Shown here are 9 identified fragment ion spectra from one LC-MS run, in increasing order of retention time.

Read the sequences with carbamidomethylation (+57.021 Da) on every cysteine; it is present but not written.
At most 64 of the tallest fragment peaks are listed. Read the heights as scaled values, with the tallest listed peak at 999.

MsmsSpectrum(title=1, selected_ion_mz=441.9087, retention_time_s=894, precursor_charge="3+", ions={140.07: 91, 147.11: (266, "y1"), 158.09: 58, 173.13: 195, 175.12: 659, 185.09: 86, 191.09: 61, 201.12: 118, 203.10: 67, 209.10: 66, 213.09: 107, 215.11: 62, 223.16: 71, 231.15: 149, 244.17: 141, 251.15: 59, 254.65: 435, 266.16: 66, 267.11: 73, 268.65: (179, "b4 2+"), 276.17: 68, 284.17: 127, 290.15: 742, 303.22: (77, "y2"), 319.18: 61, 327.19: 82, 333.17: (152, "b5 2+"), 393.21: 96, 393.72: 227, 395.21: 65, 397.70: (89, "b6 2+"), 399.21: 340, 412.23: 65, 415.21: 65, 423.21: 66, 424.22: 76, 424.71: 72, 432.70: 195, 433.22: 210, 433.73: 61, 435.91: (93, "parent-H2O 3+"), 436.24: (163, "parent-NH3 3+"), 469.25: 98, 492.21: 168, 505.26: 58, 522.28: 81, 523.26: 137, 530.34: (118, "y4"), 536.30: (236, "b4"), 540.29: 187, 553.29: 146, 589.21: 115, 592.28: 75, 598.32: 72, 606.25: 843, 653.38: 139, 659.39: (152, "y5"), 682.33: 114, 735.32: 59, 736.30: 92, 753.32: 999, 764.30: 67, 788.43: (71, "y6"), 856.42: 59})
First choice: LREHEEQVRK [confident, 99%]
Modified residues: none
Precursor error: -0.9 ppm
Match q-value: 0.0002
Source protein: Stathmin (692907, A0A8R2C7C4)
Residues: 214-223
Observed mass: 1322.704 Da
Residues the ladder does not order: L1-H4, Q7-V8
Probably co-isolated: KFNSDDR (2+), giving y1 at 175.12; b2 at 276.17; y2 at 290.15; y4 at 492.21; b5 at 592.28; y5 at 606.25; y6 at 753.32

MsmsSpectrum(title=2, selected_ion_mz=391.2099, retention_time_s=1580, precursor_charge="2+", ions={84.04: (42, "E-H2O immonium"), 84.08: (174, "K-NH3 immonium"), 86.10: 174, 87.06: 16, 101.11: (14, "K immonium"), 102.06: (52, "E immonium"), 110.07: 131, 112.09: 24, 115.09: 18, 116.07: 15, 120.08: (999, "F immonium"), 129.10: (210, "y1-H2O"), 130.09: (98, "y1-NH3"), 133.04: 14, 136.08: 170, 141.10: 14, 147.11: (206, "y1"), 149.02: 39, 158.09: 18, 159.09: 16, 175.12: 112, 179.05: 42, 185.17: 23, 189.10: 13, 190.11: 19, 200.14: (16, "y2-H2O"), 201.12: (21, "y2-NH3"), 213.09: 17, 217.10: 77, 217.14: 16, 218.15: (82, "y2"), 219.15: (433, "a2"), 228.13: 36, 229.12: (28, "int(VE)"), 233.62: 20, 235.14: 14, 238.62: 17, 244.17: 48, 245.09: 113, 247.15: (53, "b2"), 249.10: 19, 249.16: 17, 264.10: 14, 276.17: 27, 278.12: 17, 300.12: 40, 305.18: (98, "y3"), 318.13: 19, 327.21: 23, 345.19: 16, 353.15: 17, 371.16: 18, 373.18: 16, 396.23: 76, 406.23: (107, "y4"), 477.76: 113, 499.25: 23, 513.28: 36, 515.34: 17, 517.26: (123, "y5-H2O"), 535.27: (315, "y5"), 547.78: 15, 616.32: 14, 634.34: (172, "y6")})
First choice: FVETSAK [confident, 99%]
Modified residues: none
Precursor error: +4.4 ppm
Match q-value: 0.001
Observed mass: 780.405 Da
Residues the ladder does not order: none

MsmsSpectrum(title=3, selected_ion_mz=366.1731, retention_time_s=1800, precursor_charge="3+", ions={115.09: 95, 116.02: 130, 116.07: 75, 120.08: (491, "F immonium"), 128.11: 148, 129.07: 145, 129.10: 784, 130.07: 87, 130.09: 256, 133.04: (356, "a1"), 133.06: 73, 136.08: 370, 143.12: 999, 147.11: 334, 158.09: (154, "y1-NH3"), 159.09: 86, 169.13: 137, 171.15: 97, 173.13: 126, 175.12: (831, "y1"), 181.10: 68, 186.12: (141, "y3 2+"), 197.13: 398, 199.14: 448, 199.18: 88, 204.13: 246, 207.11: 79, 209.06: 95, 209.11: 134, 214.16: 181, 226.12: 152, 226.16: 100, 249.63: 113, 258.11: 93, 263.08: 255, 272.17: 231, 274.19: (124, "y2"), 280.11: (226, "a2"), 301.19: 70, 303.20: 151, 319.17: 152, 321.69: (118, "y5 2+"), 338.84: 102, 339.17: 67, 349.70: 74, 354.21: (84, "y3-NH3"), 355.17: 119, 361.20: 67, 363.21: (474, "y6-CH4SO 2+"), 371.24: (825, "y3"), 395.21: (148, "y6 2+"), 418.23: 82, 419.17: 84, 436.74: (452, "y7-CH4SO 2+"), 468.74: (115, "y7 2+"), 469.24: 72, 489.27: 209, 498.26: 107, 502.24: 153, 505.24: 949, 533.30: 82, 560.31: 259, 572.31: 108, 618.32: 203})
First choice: CFM[Oxidation]RDPVR [confident, 99%]
Modified residues: oxidation on M3
Precursor error: +1.9 ppm
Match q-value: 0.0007
Source protein: Eukaryotic initiation factor 4A (692781, Q1HPW2)
Residues: 240-247
Observed mass: 1095.497 Da
Residues the ladder does not order: R4-D5

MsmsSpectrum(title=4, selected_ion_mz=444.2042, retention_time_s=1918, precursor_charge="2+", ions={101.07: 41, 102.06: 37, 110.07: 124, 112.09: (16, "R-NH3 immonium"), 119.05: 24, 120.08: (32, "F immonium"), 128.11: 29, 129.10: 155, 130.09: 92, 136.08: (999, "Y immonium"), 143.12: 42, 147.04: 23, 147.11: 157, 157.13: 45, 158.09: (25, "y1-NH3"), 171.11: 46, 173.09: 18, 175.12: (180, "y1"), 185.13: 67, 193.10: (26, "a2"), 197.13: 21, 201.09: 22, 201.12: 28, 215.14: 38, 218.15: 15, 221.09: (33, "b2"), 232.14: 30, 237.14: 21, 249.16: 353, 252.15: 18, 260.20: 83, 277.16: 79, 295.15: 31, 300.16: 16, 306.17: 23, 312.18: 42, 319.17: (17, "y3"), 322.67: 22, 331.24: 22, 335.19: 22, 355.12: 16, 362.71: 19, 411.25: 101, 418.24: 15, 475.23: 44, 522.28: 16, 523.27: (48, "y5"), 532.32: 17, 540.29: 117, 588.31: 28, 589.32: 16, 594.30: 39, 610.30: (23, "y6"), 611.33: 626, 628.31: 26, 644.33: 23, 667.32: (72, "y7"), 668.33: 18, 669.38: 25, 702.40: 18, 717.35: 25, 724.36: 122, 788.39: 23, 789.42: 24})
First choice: YGGSGFGSR [confident, 98%]
Modified residues: none
Precursor error: +0.6 ppm
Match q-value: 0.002
Observed mass: 886.394 Da
Residues the ladder does not order: Y1-G2, G5-F6, G7-S8

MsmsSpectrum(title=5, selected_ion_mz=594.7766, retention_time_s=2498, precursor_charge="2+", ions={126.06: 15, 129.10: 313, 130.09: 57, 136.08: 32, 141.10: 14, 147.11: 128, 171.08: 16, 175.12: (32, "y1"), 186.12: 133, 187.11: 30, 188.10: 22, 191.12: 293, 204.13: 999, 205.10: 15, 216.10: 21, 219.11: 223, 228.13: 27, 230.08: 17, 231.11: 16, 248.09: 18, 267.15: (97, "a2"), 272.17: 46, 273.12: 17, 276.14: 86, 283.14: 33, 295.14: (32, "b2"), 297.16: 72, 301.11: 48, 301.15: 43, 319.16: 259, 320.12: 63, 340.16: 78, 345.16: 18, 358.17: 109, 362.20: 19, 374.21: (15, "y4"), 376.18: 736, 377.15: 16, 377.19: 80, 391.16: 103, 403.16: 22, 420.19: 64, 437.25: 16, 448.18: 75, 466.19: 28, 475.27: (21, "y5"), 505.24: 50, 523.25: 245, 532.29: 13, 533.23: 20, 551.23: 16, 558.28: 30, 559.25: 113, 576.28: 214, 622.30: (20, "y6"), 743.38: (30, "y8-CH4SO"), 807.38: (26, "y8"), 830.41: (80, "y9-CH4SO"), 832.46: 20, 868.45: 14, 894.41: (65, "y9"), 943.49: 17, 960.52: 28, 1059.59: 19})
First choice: FFSGQM[Oxidation]TAAGR [fairly confident, 90%]
Modified residues: oxidation on M6
Precursor error: -0.6 ppm
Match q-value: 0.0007
Source protein: NAD(P) transhydrogenase, mitochondrial (A0A8R2R2K8)
Residues: 192-202
Observed mass: 1187.539 Da
Residues the ladder does not order: G4-Q5, A8-G10

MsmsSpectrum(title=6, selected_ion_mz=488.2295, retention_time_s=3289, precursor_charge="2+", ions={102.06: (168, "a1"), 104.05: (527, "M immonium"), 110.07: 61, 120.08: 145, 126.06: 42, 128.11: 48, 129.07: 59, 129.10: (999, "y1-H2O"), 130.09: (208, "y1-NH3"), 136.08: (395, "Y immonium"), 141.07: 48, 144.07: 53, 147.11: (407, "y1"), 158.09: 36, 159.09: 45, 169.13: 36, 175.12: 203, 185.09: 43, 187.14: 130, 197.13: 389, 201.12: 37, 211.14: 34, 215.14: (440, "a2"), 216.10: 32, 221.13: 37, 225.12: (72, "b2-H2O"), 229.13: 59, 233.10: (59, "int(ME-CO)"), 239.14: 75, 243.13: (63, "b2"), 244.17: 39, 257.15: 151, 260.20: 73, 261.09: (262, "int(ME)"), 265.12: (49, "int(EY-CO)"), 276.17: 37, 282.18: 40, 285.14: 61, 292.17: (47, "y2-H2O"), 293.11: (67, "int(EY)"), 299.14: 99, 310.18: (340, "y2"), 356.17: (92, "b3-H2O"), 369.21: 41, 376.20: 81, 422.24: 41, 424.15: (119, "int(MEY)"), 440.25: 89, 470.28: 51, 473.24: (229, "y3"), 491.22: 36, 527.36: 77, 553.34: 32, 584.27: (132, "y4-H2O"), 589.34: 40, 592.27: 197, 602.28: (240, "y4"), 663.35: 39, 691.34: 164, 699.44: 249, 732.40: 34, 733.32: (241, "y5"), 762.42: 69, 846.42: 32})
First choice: ELMEYYK [confident, 99%]
Modified residues: none
Precursor error: +2.6 ppm
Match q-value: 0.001
Source protein: protein-serine/threonine phosphatase (101745024, A0A8R2CAB1)
Residues: 184-190
Observed mass: 974.444 Da
Residues the ladder does not order: E1-L2

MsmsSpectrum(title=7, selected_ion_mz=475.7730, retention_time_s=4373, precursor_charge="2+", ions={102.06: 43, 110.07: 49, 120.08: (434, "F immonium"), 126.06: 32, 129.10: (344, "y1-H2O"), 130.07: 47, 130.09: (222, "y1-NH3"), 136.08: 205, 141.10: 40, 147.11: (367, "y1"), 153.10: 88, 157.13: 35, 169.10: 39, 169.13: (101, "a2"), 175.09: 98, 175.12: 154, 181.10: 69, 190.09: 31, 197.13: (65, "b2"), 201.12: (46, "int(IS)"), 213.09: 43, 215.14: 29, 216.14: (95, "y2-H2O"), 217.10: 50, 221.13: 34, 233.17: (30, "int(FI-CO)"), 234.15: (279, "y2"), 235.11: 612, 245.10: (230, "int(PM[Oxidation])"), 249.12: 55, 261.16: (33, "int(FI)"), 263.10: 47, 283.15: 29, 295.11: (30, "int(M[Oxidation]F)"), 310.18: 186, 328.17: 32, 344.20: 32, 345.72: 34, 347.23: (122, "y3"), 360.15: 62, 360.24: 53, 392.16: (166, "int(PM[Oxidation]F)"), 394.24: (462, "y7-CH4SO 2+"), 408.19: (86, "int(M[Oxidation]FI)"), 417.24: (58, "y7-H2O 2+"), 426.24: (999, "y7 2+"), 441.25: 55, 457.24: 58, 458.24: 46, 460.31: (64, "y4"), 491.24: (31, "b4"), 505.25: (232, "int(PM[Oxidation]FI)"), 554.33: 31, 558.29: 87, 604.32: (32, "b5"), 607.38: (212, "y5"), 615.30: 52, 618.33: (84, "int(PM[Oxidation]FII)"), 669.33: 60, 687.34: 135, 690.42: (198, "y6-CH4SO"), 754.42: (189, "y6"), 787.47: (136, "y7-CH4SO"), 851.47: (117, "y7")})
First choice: VPM[Oxidation]FIISK [confident, 99%]
Modified residues: oxidation on M3
Precursor error: +0.8 ppm
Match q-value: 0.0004
Observed mass: 949.531 Da
Residues the ladder does not order: none

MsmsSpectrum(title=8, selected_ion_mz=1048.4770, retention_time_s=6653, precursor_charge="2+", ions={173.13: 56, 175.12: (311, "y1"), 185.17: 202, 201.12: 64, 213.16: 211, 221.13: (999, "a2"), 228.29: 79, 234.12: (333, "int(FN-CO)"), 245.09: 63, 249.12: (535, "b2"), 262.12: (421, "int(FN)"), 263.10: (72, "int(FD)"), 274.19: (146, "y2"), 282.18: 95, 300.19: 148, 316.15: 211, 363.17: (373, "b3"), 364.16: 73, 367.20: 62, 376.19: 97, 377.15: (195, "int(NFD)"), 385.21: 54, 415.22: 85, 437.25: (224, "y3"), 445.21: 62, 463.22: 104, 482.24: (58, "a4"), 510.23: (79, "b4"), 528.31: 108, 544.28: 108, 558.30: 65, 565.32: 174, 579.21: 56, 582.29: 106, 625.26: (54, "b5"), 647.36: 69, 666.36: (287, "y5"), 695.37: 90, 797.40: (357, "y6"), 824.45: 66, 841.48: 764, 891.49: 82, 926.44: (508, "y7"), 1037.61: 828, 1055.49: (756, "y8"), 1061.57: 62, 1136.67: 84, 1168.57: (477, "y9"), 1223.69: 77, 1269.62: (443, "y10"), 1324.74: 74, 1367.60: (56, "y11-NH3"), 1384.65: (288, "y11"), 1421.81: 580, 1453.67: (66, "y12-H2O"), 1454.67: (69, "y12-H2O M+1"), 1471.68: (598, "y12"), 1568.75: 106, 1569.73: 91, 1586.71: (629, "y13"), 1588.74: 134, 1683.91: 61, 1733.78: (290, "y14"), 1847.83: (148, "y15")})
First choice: TFNFDSDTLEEMTQYVR [fairly confident, 90%]
Modified residues: none
Precursor error: +9.1 ppm
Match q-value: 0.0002
Source protein: Carboxylic ester hydrolase (100144572, B1Q137)
Residues: 351-367
Observed mass: 2094.939 Da
Residues the ladder does not order: T1-F2, T13-Q14
Probably co-isolated: IVSLDFPTSVPVPQENLIK (2+), giving b2 at 213.16; b3 at 300.19; b5 at 528.31; y7 at 841.48; y10 at 1136.67; y12 at 1324.74; y13 at 1421.81; y15 at 1683.91

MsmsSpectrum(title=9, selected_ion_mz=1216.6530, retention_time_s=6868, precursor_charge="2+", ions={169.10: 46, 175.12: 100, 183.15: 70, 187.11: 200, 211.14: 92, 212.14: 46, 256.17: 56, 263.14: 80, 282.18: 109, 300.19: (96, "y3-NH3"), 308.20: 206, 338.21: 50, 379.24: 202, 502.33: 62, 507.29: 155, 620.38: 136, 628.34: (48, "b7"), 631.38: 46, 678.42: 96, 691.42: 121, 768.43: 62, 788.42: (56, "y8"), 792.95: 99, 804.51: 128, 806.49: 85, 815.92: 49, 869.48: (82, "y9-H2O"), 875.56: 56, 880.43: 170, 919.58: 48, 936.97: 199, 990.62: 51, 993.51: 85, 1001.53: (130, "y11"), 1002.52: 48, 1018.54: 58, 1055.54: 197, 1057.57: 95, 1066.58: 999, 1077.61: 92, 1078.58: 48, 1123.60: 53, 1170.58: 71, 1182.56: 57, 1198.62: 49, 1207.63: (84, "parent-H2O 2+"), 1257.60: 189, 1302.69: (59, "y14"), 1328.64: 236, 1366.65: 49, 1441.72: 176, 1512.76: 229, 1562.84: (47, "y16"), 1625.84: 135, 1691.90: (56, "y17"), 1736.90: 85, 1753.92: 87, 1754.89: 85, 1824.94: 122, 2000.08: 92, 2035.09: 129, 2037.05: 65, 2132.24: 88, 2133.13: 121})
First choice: LGADVTAIEFLTSIGGVGIDGEVAK [fairly confident, 90%]
Modified residues: none
Precursor error: +2.8 ppm
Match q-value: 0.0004
Observed mass: 2431.291 Da
Residues the ladder does not order: L1-A7, F10-L11, T12-I14, G15-V17, G18-K25

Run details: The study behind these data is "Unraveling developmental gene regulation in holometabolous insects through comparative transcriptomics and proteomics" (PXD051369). organism=Bombyx mori. Cryo-milled whole animals lysed in LDS/DTT, short NuPAGE gel run, in-gel trypsin digestion, C18 StageTips; 50 cm C18 nanoLC, Orbitrap Exploris 480, positive mode, top-20 DDA; MaxQuant LFQ. Recorded for this sample: material: whole animal; time: pupa, day 3 post-pupation; stage: pupa. Proteins were subjected to digestion with trypsin. Instrument: Orbitrap Exploris 480; fragmentation: HCD.